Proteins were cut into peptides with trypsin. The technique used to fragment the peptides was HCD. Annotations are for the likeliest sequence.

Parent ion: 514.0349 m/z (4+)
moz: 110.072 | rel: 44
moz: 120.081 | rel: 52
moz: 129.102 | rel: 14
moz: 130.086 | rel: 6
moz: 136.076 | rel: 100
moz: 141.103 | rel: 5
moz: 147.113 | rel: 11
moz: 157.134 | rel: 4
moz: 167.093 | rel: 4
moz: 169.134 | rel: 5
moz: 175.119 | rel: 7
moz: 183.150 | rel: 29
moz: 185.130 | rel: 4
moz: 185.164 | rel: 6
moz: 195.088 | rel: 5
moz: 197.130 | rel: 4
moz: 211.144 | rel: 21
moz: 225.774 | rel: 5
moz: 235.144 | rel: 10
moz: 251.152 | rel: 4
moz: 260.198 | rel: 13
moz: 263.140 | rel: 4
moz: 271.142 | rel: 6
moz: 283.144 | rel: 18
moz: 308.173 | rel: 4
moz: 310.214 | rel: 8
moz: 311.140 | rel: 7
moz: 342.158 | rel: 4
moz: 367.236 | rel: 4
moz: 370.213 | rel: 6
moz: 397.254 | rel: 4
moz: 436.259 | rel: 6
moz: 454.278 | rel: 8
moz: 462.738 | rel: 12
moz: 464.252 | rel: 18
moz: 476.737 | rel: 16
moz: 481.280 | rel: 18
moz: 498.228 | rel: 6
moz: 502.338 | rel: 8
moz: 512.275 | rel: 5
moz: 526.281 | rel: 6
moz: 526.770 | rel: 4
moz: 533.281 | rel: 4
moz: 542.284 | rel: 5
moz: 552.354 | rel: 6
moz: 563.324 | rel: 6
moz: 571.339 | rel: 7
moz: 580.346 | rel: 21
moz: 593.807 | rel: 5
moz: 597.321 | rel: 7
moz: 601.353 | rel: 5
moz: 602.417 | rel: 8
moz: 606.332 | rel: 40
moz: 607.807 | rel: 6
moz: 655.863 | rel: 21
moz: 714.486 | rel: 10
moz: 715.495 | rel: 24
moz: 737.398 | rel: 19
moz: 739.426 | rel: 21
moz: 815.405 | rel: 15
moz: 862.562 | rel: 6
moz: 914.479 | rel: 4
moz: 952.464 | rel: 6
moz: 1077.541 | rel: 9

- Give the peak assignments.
  147.11 y1 +K, 260.20 y2 +L, 397.25 y3 +H, 454.28 y4 +G, 601.35 y5 +F, 606.33 y10++, 655.86 y11++ +V, 737.40 y12++ +Y, 211.14 b2 +PL, 310.21 b3 +V, 367.24 b4 +G, 481.28 b5 +N, 580.35 b6 +V, 129.10 y1-H2O, 130.09 y1-NH3, 464.25 b5-NH3, 563.32 b6-NH3, 597.32 b11-NH3++, 183.15 a2, 552.35 a6, 167.09 int GH-CO, 169.13 int VP-CO, 195.09 int GH, 197.13 int VP, 235.14 int VY-CO, 251.15 int HL, 263.14 int VY, 271.14 int VGN, 308.17 int GHL, 342.16 int FGH, 498.23 int PRDE, 110.07 H immonium, 120.08 F immonium, 136.08 Y immonium

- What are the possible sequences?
  * PLVGNVYVPRDELFGHLK: 99%

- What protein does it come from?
  Lipoxygenase (Lox2, C6K7G3), residues 249 to 266; the same sequence is also encoded elsewhere (other genes: 3).

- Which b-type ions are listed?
  b2, b3, b4, b5 and b6.